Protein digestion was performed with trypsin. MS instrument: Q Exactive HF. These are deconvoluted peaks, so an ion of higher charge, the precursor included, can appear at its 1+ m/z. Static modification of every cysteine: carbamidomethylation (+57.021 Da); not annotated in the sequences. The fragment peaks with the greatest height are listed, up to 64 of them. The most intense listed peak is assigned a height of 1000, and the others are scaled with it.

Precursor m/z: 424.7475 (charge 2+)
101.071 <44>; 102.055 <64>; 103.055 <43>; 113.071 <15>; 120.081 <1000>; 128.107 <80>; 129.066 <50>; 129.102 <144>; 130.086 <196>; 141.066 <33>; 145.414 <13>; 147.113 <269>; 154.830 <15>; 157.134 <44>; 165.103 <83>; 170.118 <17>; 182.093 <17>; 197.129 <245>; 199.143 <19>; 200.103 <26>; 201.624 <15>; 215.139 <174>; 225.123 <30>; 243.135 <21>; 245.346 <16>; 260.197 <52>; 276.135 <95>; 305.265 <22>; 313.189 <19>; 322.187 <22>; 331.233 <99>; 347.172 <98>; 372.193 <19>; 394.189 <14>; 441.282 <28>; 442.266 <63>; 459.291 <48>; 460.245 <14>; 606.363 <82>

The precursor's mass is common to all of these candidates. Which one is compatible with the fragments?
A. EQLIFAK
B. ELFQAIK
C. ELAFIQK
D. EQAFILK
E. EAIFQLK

Select B (ELFQAIK). The b and y ions that match come to 1 for A, 6 for B, 3 for C, 2 for D and 2 for E.

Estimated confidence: confident
Peak assignments: 101.071 imm Q; 102.055 a1; 120.081 imm F; 129.102 y1-H2O; 130.086 y1-NH3; 147.113 y1; 200.103 int QA; 215.139 a2; 225.123 b2-H2O; 243.135 b2; 260.197 y2; 276.135 int FQ; 313.189 int QAI; 331.233 y3; 347.172 int FQA; 372.193 b3-H2O; 441.282 y4-H2O; 442.266 y4-NH3; 459.291 y4; 606.363 y5